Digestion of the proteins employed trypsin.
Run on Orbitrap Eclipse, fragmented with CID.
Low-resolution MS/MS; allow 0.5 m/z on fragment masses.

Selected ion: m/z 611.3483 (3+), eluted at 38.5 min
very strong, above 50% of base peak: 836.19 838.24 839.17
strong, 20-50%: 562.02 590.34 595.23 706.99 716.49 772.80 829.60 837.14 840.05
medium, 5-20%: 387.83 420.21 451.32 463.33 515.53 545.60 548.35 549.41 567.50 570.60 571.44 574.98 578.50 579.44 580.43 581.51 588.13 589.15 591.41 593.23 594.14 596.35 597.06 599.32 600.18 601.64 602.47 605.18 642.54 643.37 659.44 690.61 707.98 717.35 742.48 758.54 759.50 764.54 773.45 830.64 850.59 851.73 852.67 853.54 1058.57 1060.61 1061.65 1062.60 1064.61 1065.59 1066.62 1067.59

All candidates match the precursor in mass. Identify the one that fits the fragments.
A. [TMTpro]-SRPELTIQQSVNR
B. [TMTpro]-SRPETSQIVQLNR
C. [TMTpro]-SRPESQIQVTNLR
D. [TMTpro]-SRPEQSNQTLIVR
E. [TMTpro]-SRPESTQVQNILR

The answer is E.

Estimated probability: 99%
Identified fragments: b4++ 387.83, y4 515.53, b2 548.35, b8++ 595.23, b9++ 659.44, b10++ 716.49, y6 742.48, b11++ 772.80, b12++ 829.60, y9 1058.57